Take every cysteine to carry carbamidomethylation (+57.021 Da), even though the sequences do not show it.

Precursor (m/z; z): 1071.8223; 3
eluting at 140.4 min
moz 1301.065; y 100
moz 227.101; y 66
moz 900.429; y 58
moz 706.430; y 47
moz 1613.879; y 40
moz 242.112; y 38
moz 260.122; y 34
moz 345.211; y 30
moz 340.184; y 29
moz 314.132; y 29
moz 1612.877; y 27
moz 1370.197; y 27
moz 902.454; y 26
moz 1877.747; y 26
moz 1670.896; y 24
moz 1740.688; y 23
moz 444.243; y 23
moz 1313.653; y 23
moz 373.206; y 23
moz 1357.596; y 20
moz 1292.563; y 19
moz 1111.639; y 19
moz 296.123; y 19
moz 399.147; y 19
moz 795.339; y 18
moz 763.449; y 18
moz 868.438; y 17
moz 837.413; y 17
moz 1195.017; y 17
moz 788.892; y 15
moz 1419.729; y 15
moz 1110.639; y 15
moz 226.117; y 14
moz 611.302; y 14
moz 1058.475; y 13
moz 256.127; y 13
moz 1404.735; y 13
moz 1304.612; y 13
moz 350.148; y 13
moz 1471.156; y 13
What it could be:
- VSSPEIPDADVLLHADCNEQEVMCEISR (about even)
Identified fragments: y6 795.339, y14 1740.688, y15 1877.747, y20++ 1195.017, y22++ 1301.065, y23++ 1357.596, y22-NH3++ 1292.563, b3-H2O 256.127, int SPE-H2O 296.123, int SPE 314.132, int PEI 340.184, int PDAD 399.147, int PDADVL 611.302

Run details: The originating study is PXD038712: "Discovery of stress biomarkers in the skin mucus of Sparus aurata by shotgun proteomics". Source organism: Sparus aurata. Sample details: material: skin mucus; treatment: hypoxia. Proteolysis was carried out with trypsin. Instrument | Q Exactive.